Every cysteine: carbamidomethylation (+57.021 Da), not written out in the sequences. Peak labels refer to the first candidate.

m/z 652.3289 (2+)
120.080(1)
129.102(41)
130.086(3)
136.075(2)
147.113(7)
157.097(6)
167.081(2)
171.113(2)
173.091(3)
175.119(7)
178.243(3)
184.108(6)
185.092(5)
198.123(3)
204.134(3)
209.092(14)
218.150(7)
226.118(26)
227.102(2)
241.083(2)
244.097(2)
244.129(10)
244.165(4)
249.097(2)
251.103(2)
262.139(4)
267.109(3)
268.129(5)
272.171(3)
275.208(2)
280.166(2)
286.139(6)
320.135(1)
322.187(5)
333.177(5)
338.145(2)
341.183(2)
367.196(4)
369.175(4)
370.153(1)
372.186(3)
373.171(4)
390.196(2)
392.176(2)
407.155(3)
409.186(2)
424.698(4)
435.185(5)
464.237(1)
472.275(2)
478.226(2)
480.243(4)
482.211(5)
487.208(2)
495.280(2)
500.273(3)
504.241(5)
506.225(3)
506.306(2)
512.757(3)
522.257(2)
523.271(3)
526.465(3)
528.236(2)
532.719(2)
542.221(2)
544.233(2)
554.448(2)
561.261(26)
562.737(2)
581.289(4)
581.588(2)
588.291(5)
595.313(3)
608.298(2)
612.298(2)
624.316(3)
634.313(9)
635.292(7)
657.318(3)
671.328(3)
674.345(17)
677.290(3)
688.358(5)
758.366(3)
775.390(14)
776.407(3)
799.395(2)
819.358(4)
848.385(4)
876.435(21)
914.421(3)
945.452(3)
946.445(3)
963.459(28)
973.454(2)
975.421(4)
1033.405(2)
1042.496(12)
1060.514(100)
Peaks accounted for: 129.10 -> y1-H2O, 130.09 -> y1-NH3, 147.11 -> y1, 157.10 -> internal PS-CO, 167.08 -> internal PS-H2O, 171.11 -> internal LG, 185.09 -> internal PS, 226.12 -> b2-H2O, 227.10 -> b2-NH3, 244.13 -> b2, 262.14 -> y2, 268.13 -> internal PST-H2O, 286.14 -> internal PST, 341.18 -> b3, 372.19 -> y3-H2O, 373.17 -> y3-NH3, 390.20 -> y3, 487.21 -> y4-NH3, 500.27 -> internal PSTTL, 504.24 -> y4, 512.76 -> b10-H2O^2, 522.26 -> y10-NH3^2, 544.23 -> y5-NH3, 561.26 -> y5, 612.30 -> b6-H2O, 657.32 -> y6-NH3, 674.35 -> y6, 758.37 -> y7-NH3, 775.39 -> y7, 876.44 -> y8, 945.45 -> y9-H2O, 946.45 -> y9-NH3, 1060.51 -> y10
Best candidate: DKPSTTLGNQDK
Assignment confidence: 0.99
PTMs: none
Chemical formula: C53H90N16O22
Theoretical neutral mass: 1302.6416 Da
Error: +1.3 ppm
Bonds covered: 10 of 11
Measured neutral mass: 1302.643 Da
Residues whose order the peaks leave open: D1-K2

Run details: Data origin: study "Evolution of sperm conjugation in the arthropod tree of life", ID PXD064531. The sample: organism: Cuerna striata; material: spermatostyles (pooled from several males); extract: SDS-PAGE gel slice, in-gel tryptic digest; fraction: gel slice 3. Proteolysis was carried out with trypsin. The mass spectrometer used for acquisition was Orbitrap Fusion Lumos.